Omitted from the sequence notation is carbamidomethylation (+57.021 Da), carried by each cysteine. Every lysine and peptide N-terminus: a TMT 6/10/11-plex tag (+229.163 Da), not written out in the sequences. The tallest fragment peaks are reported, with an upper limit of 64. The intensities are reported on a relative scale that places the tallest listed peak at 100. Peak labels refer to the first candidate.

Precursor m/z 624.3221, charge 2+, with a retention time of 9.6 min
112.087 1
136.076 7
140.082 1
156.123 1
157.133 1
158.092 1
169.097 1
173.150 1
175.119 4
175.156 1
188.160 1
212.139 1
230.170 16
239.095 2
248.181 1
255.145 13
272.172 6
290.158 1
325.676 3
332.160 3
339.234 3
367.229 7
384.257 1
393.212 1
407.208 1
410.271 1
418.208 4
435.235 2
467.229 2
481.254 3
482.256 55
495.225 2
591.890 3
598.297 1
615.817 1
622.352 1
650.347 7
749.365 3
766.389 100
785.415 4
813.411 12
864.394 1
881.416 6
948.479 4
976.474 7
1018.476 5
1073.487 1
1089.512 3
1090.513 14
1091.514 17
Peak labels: 175.119 is y1 +R, 272.172 is y2 +P, 435.235 is y3 +Y, 598.297 is y4 +Y, 766.389 is y6 +PA, 881.416 is y7 +D, 367.229 is b1 +H, 482.256 is b2 +D, 650.347 is b4 +PA, 325.676 is b4^2+, 813.411 is b5 +Y, 407.208 is b5^2+, 976.474 is b6 +Y, 158.092 is y1-NH3, 255.145 is y2-NH3, 418.208 is y3-NH3, 749.365 is y6-NH3, 864.394 is y7-NH3, 339.234 is a1, 622.352 is a4, 785.415 is a5, 948.479 is a6, 169.097 is internal PA, 332.160 is internal PAY, 495.225 is internal PAYY, 112.087 is imm(R-NH3), 136.076 is imm(Y), 230.170 is intact tag
Best hit: HDPAYYPR (confidence 99%)
Modified residues: only the fixed ones
Theoretical neutral mass: 1246.6298 Da
Error: -0.1 ppm
Explained intensity: 81%
Bonds covered: 6 of 7
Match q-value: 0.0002
Protein's organism: Chaetomium thermophilum
Residues the ladder does not order: P3-A4

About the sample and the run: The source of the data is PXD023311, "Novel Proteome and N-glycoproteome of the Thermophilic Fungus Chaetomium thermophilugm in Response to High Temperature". Sampled organism(s): Thermochaetoides thermophila. Experimental condition: strain: CGMCC 3.17990; material: mycelium; medium: CCM medium; time: 3 days growth; temperature: 30, 50 and 55 °C mixed in one TMT set; fraction: 15. Proteins were cut into peptides with trypsin. Fragmentation: HCD; instrument: Q Exactive Plus.